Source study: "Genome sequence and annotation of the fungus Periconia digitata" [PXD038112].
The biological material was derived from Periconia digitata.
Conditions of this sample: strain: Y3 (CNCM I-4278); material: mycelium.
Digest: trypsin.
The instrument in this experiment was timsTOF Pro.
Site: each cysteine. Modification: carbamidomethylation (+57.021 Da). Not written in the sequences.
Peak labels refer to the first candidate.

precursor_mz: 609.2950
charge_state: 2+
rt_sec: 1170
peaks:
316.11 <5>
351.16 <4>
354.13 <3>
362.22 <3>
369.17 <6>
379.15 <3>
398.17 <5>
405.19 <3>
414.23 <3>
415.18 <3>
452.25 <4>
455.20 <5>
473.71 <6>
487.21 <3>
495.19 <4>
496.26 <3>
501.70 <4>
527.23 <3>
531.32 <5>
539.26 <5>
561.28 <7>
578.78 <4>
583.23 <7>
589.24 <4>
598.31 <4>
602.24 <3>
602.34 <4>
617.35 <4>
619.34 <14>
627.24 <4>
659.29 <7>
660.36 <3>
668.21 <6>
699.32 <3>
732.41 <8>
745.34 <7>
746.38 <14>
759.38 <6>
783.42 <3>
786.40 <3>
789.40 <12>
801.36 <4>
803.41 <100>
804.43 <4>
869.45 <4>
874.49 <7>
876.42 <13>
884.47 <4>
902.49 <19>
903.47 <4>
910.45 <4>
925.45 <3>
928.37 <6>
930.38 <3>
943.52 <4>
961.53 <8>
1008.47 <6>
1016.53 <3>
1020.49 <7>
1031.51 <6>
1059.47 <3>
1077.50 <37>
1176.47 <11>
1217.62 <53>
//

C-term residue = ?
Lysine, symbol K.

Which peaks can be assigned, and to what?
- b3, 316.11
- y3, 405.19
- b4, 415.18
- b6-H2O, 583.23
- y5, 617.35
- y6, 746.38
- y7-NH3, 786.40
- y7, 803.41
- y8-H2O, 884.47
- y8, 902.49
- y9, 1031.51

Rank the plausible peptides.
EGEVGELVEEK
P(correct): 99%
Close rivals: n/a
Likely also present: DAASAAISATAAAK/2 at m/z 609.82, with b6 487.21, y7 619.34, y10 874.49, y11 961.53